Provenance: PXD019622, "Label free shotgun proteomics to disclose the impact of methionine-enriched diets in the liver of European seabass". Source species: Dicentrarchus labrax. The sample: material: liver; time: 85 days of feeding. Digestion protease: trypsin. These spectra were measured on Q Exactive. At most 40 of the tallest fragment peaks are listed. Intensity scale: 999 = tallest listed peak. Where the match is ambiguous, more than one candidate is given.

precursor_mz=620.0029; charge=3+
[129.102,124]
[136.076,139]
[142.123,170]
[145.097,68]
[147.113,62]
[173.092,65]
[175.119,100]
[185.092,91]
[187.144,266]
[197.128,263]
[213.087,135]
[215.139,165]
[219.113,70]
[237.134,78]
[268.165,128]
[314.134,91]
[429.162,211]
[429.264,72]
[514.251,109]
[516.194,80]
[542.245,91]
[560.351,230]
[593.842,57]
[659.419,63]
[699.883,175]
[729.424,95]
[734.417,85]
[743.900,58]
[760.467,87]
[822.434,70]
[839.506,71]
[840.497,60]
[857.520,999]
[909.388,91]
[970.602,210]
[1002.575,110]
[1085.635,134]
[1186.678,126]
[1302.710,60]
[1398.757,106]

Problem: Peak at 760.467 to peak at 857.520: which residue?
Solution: The match is proline (P): gap 97.053, residue mass 97.053.

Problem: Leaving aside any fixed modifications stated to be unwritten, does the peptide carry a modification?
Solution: No modifications to list.

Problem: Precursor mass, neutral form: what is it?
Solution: Mass (neutral) 1856.987 Da, computed as (m/z − 1.00728) × 3.

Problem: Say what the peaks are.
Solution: 147.113 y(1), 560.351 y(5), 659.419 y(6), 760.467 y(7), 857.520 y(8), 429.264 y(8)++, 970.602 y(9), 1085.635 y(10), 1186.678 y(11), 593.842 y(11)++, 1398.757 y(13), 699.883 y(13)++, 822.434 y(16)++, 215.139 b(2), 129.102 y(1)-H2O, 839.506 y(8)-H2O, 840.497 y(8)-NH3, 197.128 b(2)-H2O, 268.165 b(3)-H2O, 187.144 a(2), 145.097 internal TA-CO, 173.092 internal TA, 185.092 internal SP, 213.087 internal PD, 314.134 internal PDT, 429.162 internal PDTD, 542.245 internal PDTDL

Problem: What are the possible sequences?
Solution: ITASSPDTDLPTVSGLRK - high

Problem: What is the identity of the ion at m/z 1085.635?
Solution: At m/z 1085.635 the ion is y(10), which denotes the last 10 residues (DLPTVSGLRK), charge 1+.